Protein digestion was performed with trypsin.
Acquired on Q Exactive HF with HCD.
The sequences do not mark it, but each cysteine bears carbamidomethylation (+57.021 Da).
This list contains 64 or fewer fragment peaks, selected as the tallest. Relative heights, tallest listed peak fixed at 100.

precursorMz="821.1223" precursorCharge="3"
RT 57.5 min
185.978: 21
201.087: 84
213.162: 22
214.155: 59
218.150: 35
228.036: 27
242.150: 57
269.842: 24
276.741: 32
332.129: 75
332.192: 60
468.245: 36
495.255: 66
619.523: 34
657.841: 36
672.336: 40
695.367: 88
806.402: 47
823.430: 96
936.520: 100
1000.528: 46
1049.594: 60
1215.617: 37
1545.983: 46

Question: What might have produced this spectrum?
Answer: AEMLQVLQSLEAVLIQTVYNAK [0.99]

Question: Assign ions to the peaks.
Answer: b2 = 201.087; int. VL = 213.162; int. LQ-CO = 214.155; y2 = 218.150; int. LQ = 242.150; b3 = 332.129; y3 = 332.192; y4 = 495.255; b6 = 672.336; y6 = 695.367; y7-NH3 = 806.402; y7 = 823.430; y8 = 936.520; b9 = 1000.528; y9 = 1049.594

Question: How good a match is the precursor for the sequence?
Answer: Expected m/z 821.1172; deviation +6.2 ppm.

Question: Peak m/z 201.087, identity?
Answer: The ion b2 accounts for m/z 201.087: the first 2 residues (AE), charge 1+.

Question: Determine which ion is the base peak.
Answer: The identity of the m/z 936.520 peak is y8: the last 8 residues (IQTVYNAK), charge 1+.

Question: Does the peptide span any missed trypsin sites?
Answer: Missed sites: 0.